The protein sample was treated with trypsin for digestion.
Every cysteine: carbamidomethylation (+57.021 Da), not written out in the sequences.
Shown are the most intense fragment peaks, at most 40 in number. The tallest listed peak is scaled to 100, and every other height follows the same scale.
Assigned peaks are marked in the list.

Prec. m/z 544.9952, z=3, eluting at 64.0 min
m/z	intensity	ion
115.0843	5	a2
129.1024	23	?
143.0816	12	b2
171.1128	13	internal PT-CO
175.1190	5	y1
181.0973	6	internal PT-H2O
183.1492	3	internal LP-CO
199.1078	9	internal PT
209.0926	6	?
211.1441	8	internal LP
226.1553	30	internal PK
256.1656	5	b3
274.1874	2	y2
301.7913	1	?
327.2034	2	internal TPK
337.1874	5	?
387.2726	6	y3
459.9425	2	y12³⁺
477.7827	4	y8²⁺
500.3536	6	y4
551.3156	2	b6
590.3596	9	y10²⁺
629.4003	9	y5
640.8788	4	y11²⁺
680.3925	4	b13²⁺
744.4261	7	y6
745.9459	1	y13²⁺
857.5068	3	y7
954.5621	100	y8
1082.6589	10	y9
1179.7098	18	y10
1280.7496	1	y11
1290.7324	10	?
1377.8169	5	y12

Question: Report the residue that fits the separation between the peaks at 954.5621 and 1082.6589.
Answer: Delta = 128.0968; match: lysine (K) (residue mass 128.0950).

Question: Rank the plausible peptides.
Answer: AALPTPKPLDEILVR
Assignment confidence: very strong, 99%